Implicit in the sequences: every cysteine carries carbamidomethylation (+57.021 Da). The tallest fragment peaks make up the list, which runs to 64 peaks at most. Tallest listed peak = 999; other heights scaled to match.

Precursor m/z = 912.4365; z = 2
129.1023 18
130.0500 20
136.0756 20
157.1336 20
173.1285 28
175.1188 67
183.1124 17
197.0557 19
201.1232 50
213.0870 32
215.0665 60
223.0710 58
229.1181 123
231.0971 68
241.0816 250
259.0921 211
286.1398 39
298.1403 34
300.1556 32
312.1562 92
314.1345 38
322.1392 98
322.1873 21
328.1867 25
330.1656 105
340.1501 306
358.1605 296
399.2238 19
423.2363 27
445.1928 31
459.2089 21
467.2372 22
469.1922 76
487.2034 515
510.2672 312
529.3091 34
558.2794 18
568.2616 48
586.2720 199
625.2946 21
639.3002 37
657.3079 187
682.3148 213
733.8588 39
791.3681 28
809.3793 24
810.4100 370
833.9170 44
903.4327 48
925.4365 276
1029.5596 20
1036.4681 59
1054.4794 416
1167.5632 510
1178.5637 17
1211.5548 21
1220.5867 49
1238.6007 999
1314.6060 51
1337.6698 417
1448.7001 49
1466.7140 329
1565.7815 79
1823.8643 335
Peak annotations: 175.1188 = y1 +R | 322.1873 = y2 +F | 423.2363 = y3 +T | 510.2672 = y4 +S | 625.2946 = y5 +D | 682.3148 = y6 +G | 810.4100 = y7 +K | 925.4365 = y8 +D | 1054.4794 = y9 +E | 1167.5632 = y10 +L | 1238.6007 = y11 +A | 1337.6698 = y12 +V | 1466.7140 = y13 +E | 733.8588 = y13 2+ | 1565.7815 = y14 +V | 833.9170 = y15 2+ +T | 259.0921 = b2 +[Acetyl]-DT | 358.1605 = b3 +V | 487.2034 = b4 +E | 586.2720 = b5 +V | 657.3079 = b6 +A | 1314.6060 = b12 | 1036.4681 = y9-H2O | 1220.5867 = y11-H2O | 1448.7001 = y13-H2O | 241.0816 = b2-H2O | 340.1501 = b3-H2O | 469.1922 = b4-H2O | 568.2616 = b5-H2O | 639.3002 = b6-H2O | 130.0500 = a1 | 231.0971 = a2 | 330.1656 = a3 | 459.2089 = a4 | 558.2794 = a5 | 903.4327 = p-H2O 2+ | 1823.8643 = p | 173.1285 = internal-TV-CO | 183.1124 = internal-TV-H2O | 201.1232 = internal-TV | 229.1181 = internal-VE | 300.1556 = internal-EVA | 328.1867 = internal-VEV | 399.2238 = internal-VEVA
Potential peptides:
1. [Acetyl]-DTVEVALEDKGDSTFR, 0.85
Modified residues: acetylation on the N-terminus
Molecular formula: C77H122N20O31
Calculated mass: 1822.8585 Da
Matched intensity: 91%
Backbone bonds with an ion: 15 of 15
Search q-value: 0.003
From protein: Filamin-C (FLNC, Q14315)
Position in protein: 422-437
Species: Homo sapiens
Neutral mass: 1822.858 Da

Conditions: The study covers Homo sapiens and Mus musculus. Recorded for this sample: strain: C2 myotubes; material: myotube lysate pull-down eluate (gel band). Proteolytic enzyme: trypsin. Spectrometer: Q Exactive. Fragments with a clear isotope pattern were recalculated as singly charged ions.